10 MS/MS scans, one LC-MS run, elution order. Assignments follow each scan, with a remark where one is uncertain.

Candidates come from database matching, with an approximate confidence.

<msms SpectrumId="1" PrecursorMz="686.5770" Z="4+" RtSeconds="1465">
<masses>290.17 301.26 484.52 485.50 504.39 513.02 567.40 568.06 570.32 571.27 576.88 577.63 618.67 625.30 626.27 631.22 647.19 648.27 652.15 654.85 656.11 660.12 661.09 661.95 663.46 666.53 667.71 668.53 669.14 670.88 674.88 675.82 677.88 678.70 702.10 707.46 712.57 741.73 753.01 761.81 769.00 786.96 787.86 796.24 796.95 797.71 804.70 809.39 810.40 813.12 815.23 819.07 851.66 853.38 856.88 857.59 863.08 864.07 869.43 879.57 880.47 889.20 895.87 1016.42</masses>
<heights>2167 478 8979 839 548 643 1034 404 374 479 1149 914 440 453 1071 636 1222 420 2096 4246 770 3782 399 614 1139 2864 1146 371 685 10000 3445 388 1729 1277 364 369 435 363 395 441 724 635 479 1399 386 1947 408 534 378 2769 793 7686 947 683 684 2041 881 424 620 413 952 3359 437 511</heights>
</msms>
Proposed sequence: [TMT6plex]-APK[TMT6plex]PDGPGGGPGGSHM[Dioxidation]GGNYGDDR - 0.85
Elemental formula: C108[13C]8H177N33[15N]2O40S; Order not fixed by the main ion series: P2-D5, G6-G10, G12-H15, G18-N19, Y20-D22, D23-R24
Annotation: y2 (290.17), b1 (301.26), b5^2+ or y14^3+ (484.52), b15^3+ (576.88), y5 (625.30), b10^2+ (647.19), y13^2+ (677.88), y7 (796.24), b22^3+ (819.07), y8 (853.38), y19^2+ (889.20), y9 (1016.42)

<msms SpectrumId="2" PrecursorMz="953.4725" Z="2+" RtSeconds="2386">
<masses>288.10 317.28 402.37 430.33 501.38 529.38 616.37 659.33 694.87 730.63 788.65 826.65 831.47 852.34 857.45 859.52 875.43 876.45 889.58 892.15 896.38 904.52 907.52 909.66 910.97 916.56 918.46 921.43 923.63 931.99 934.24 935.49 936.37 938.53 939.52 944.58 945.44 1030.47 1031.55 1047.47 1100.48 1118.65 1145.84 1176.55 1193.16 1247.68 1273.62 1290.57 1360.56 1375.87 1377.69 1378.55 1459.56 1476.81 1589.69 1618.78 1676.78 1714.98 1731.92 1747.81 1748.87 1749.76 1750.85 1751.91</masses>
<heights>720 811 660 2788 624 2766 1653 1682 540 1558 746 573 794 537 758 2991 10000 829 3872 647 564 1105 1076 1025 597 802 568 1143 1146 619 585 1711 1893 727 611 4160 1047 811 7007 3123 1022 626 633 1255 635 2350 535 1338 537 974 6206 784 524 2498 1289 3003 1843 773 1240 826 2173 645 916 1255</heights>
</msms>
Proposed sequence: [TMT6plex]-SLVSNEGDSEQNEIR - 0.99
Elemental formula: C74[13C]4H129N22[15N]O32; Order not fixed by the main ion series: Q11-E13
Annotation: y2 (288.10), b1 (317.28), a2 (402.37), b2 (430.33), a3 (501.38), b3 (529.38), b4 (616.37), y5 (659.33), a6 (831.47), y7-H2O (857.45), b6 (859.52), y7 (875.43), y7 13C (876.45), b7 (916.56), parent-H2O^2+ (944.58), y9-NH3 (1030.47), b8 (1031.55), y9 (1047.47), b9-H2O (1100.48), b9 (1118.65), y10 (1176.55), b10 (1247.68), y11-NH3 (1273.62), y11 (1290.57), y12-NH3 (1360.56), y12 (1377.69), y12 13C (1378.55), y13 (1476.81), y14 (1589.69), b13 (1618.78), b14 (1731.92)

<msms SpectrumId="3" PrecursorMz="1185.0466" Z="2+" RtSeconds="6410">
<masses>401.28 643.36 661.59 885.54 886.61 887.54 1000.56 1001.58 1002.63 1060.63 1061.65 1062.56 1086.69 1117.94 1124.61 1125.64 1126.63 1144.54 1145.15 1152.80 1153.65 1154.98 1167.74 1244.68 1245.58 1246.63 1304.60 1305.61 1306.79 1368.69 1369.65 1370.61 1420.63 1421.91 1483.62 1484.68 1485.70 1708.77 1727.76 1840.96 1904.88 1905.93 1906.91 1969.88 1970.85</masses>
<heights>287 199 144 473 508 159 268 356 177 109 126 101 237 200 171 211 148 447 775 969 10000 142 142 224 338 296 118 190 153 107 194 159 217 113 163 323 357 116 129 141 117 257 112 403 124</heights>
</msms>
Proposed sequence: [TMT6plex]-VANFSNM[Oxidation]DEDDIELEPER at M+1 - 0.90
Elemental formula: C96[13C]4H155N24[15N]O39S; Order not fixed by the main ion series: V1-D8, E9-D10, I12-E15, P16-R18
Annotation: y3 (401.28), y7 (885.54), y8 (1000.56), b8 (1124.61), y10 (1244.68), b10 (1368.69), b13-NH3 (1708.77)

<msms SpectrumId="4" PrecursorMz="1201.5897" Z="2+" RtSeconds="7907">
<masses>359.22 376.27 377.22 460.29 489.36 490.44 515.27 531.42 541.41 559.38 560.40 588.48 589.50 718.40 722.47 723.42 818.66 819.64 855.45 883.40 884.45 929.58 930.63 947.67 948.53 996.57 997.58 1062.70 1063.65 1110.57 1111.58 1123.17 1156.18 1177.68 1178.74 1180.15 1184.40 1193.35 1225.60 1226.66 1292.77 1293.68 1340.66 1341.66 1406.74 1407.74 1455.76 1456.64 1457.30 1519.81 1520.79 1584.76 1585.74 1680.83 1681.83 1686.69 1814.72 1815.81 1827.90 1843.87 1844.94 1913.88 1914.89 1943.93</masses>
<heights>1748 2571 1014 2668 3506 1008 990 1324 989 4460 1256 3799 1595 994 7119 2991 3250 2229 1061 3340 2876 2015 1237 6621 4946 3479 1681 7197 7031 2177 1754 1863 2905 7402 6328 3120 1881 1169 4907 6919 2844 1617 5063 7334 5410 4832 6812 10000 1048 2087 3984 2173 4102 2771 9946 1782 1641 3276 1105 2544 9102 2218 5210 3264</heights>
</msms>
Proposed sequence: [TMT6plex]-ETVYC[Carbamidomethyl]LN[Deamidated]DDDETEVLK[TMT6plex] - 0.40
Annotation: b1 (359.22), y1 (376.27), b2 (460.29), y2 (489.36), y2 13C (490.44), a3 (531.42), b3-H2O (541.41), b3 (559.38), b3 13C (560.40), y3 (588.48), b4 (722.47), b4 13C (723.42), y5 (818.66), y6-H2O (929.58), y6 (947.67), y6 13C (948.53), y7 (1062.70), b7 (1110.57), b7 13C (1111.58), y8 (1177.68), y8 13C (1178.74), b8 (1225.60), y9 (1292.77), y9 13C (1293.68), b9 (1340.66), y10 (1407.74), b10 (1455.76), y11 (1520.79), b11 (1584.76), y12 (1680.83), b13 (1814.72), y13 (1843.87), b14 (1913.88)

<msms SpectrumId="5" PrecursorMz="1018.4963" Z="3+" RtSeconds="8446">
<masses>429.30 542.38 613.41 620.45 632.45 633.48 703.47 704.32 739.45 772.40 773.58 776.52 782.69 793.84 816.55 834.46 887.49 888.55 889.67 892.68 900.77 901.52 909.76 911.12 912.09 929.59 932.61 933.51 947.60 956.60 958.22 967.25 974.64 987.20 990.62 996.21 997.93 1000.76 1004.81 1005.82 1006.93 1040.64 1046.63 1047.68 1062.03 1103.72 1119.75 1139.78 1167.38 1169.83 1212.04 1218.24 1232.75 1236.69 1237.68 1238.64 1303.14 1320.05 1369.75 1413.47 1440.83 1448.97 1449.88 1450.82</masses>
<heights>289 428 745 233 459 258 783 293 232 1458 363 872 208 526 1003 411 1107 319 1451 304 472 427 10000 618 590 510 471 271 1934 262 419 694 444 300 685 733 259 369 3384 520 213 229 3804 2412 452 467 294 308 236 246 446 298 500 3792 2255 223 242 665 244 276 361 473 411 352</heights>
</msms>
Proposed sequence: [TMT6plex]-SVSEALASFN[Deamidated]GNREEADNPNTGIGAFR - 0.95
Elemental formula: C126[13C]4H202N37[15N]O47; Order not fixed by the main ion series: S1-E4, A5-L6, G11-E15, A16-D17, P19-T21, G22-R27
Annotation: y6 (620.45), b4 (632.45), b6 (816.55), b7 (887.49), b7 13C (888.55), y17^2+ (909.76), y9 (932.61), y9 13C (933.51), b8-H2O (956.60), y18^2+ (967.25), b8 (974.64), b17^2+ (1004.81), y19^2+ (1040.64), y10 (1046.63), y10 13C (1047.68), b9-H2O (1103.72), y21^2+ (1119.75), y12 (1232.75), b10 (1236.69), b10 13C (1237.68)

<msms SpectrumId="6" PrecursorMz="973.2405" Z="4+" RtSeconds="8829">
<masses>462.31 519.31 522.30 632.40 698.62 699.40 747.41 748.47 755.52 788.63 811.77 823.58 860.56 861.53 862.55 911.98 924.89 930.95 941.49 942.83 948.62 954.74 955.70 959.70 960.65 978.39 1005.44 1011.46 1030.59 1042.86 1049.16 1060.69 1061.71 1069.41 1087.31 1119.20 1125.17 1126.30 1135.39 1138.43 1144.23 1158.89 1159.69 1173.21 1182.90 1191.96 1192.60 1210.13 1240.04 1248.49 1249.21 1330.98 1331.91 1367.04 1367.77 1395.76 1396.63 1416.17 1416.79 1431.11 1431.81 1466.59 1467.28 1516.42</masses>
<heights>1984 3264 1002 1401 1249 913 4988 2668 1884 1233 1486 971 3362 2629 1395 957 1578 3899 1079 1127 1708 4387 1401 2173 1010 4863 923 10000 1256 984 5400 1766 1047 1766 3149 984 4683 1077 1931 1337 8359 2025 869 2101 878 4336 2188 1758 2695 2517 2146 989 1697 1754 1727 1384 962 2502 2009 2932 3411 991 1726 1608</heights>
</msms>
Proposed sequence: [TMT6plex]-VVTTSANSAN[Deamidated]GYILTSQGAAGGSHDAAGAAVLDLGSEAR - 0.60 or [TMT6plex]-VVTTSAN[Deamidated]SANGYILTSQGAAGGSHDAAGAAVLDLGSEAR - 0.10
Localization is not certain.
Annotation, assuming the first: y4 (462.31), y5 (519.31), y6 (632.40), y7 (747.41), y7 13C (748.47), b6 (788.63), y8 (860.56), y21^2+ (948.62), y9 (959.70), y9 13C (960.65), y10 (1030.59), b9 (1060.69), b9 13C (1061.71), b20^2+ (1069.41), y25^2+ (1135.39), y12 (1158.89), y12 13C (1159.69), y26^2+ (1191.96), y27^2+ (1248.49), b27^2+ (1367.04), b12 (1395.76), b12 13C (1396.63), b29^2+ (1431.11), b30^2+ (1466.59)

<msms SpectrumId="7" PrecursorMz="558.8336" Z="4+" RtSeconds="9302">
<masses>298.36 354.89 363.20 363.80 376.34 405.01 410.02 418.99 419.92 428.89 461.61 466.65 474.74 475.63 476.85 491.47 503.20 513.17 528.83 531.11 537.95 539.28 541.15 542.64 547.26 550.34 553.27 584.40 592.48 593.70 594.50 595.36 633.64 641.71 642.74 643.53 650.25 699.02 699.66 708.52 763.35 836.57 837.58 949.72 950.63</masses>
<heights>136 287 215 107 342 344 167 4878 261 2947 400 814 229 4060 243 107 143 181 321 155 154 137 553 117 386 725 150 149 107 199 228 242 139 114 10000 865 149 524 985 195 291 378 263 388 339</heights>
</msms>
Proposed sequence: [TMT6plex]-HLDLQLPSLRPEDLK[TMT6plex] - 0.99
Elemental formula: C95[13C]8H172N24[15N]2O28; Order not fixed by the main ion series: H1-D3, P7-S8, L9-L14
Annotation: b4^2+ (354.89), y1 (376.34), b5^2+ (418.99), y9^3+ (428.89), y10^3+ (466.65), b6^2+ (475.63), y7^2+ (550.34), b3 (595.36), y9^2+ (642.74), y10^2+ (699.02), y11^2+ (763.35), b5 (836.57), b5 13C (837.58), b6 (949.72)

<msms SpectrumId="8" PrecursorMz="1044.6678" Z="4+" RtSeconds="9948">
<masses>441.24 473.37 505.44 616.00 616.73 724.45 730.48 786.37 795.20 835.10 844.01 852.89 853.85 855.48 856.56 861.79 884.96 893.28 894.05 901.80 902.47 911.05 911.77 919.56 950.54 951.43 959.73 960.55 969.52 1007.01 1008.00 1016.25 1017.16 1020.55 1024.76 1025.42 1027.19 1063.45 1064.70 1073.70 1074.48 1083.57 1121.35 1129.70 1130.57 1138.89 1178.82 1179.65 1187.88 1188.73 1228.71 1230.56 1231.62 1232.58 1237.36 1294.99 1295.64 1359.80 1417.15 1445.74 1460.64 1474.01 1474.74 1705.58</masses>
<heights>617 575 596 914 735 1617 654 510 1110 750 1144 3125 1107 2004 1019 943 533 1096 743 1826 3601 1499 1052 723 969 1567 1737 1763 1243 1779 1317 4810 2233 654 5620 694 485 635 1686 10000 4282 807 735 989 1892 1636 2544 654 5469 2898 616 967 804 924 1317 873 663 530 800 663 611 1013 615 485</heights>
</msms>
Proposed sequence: [TMT6plex]-FSEMMNNM[Oxidation]GGDEDVDLPEVDGADDDSQDS[Phospho]DDEK[TMT6plex] - 0.85
Elemental formula: C158[13C]8H254N39[15N]2O76PS3; Order not fixed by the main ion series: F1-M4, G9-D11, D15-L16, P17-E18, G21-D25, S26-D28, S29-D31, E32-K33
Annotation: y2 (505.44), b8^2+ (616.00), y8^2+ (616.73), b4 (724.45), b11^2+ (730.48), b5 (855.48), b5 13C (856.56), y5 (902.47), y14^2+ (911.05), y6-H3PO4 (919.56), b6-H2O or y15-H2O^2+ (951.43), y15^2+ (960.55), b6 (969.52), b16-H2O^2+ (1007.01), b16^2+ (1016.25), y16^2+ or y17-H3PO4^2+ (1024.76), b17^2+ or y17-H2O^2+ (1064.70), y17^2+ (1073.70), b7 (1083.57), b19^2+ or y19-H2O^2+ (1178.82), y19^2+ (1187.88), b8 (1230.56), b8 13C (1231.62), y8 (1232.58), y20^2+ (1237.36), y21^2+ (1294.99), y25^2+ (1474.01), y13 (1705.58)

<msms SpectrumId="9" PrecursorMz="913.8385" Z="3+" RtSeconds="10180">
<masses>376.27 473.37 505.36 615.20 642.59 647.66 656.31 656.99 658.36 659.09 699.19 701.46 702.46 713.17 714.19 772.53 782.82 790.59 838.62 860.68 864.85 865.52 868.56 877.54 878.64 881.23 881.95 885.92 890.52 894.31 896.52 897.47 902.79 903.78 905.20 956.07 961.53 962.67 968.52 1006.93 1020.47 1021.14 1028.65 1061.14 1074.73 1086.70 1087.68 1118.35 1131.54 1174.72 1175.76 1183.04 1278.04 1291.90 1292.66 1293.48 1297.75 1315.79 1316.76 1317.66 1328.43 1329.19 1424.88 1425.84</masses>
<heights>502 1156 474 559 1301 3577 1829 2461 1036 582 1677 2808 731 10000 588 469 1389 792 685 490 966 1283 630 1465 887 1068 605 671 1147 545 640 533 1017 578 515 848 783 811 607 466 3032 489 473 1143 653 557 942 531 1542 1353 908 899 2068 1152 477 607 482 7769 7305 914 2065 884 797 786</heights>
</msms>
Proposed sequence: [TMT6plex]-LTSSATSPISHLPGSLMEPVEK[TMT6plex] - 0.99
Elemental formula: C115[13C]8H205N27[15N]2O38S; Order not fixed by the main ion series: L1-T6, P8-I9, P13-S15, M17-E18, P19-V20
Annotation: y1 (376.27), y2 (505.36), b11-H2O^2+ (647.66), b11^2+ (656.31), y10^2+ (658.36), y4 (701.46), y4 13C (702.46), b12^2+ (713.17), b6-H2O (772.53), b6 (790.59), b7 (877.54), b7 13C (878.64), b16-H2O^2+ (881.23), y6 (961.53), b18^2+ (1020.47), y7 (1074.73), b9 (1087.68), b20^2+ (1118.35), b10 (1174.72), b10 13C (1175.76), b21^2+ (1183.04), y10-H2O (1297.75), y10 (1315.79), y10 13C (1316.76), b12 (1424.88), b12 13C (1425.84)

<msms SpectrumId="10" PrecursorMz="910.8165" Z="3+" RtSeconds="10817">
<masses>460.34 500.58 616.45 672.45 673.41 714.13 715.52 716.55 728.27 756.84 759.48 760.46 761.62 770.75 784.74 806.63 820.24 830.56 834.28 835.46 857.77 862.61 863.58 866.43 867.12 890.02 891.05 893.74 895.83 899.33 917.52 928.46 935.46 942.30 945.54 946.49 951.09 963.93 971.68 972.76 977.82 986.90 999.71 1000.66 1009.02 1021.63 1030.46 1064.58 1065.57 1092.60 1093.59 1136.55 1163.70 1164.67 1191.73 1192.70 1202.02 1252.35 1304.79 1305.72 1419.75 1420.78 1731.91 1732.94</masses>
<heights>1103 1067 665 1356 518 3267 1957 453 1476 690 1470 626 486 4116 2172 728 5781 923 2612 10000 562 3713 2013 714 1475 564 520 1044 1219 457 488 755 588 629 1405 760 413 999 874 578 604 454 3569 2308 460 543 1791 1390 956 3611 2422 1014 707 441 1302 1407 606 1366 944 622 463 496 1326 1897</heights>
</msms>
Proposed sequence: [TMT6plex]-VTSVVFHPSQDLVFS[Formyl]ASPDATIR - 0.90
Elemental formula: C120[13C]4H193N30[15N]O38; Order not fixed by the main ion series: V1-V4, P8-Q10, P18-D19, A20-R23
Annotation: y4 (460.34), b7^2+ (500.58), b4 (616.45), y6 (672.45), y6 13C (673.41), b11^2+ (714.13), b5 (715.52), b5 13C (716.55), y7 (759.48), y7 13C (760.46), b12^2+ (770.75), b13^2+ (820.24), y8 (830.56), b6 (862.61), b6 13C (863.58), y16^2+ (866.43), b14^2+ (893.74), y9-NH3 (928.46), y9 (945.54), y9 13C (946.49), b15^2+ (951.09), a7 (971.68), b7 (999.71), b7 13C (1000.66), b17^2+ (1030.46), y10 (1092.60), y10 13C (1093.59), b19^2+ (1136.55), y11 (1191.73), y22-H2O^2+ (1192.70), y12 (1304.79), y12 13C (1305.72), y13 (1419.75), y13 13C (1420.78), y16 (1731.91)

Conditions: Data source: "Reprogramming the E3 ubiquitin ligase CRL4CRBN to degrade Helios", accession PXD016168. The sample was sourced from Homo sapiens. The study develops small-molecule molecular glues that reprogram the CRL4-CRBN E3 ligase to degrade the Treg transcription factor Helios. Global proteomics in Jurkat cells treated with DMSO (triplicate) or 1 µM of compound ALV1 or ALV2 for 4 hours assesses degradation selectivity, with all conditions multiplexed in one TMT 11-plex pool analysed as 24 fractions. The sample: run type: fraction series; strain: Jurkat; material: cells; health: T-cell acute lymphoblastic leukemia cell line; time: 4 hours; tmt channels: vehicle (DMSO) x3, ALV1 1 µM, ALV2 1 µM; fraction: 14. Protein digestion was performed with trypsin. MS instrument: Orbitrap Fusion Lumos | fragmentation: CID. The fragment scans are low resolution (about ±0.5 m/z).